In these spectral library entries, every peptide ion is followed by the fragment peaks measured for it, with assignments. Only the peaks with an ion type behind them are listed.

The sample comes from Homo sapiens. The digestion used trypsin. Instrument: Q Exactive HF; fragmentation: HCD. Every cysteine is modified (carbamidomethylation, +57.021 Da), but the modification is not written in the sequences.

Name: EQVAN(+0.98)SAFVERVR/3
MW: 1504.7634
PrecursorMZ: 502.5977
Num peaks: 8
120.082 547 imm F
158.094 147 y1-NH3
175.120 999 y1
482.270 230 y8^2+
539.789 225 y9^2+
559.321 175 y4
575.309 723 y10^2+
624.840 197 y11^2+
Est. probability: 0.95

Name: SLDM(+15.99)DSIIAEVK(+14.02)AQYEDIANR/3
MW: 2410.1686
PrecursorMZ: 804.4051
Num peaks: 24
173.129 894 a2
175.121 246 y1
201.123 302 b2
316.154 245 b3
378.099 159 internal-DM(+15.99)D
473.278 284 y4
560.213 95 b5-H2O
611.318 104 y10^2+
660.862 323 y11^2+
725.377 192 y12^2+
760.896 438 y13^2+
761.390 462 y13^2+ isotope
817.436 999 y14^2+
873.992 300 y15^2+
966.497 127 y17-NH3^2+
975.008 396 y17^2+
975.507 551 y17^2+ isotope
1008.492 170 y8
1016.529 131 y18-CH4SO^2+
1048.522 186 y18^2+
1074.042 283 y19-CH4SO^2+
1079.531 292 y9
1106.037 223 y19^2+
1221.619 161 y10
Est. probability: 0.90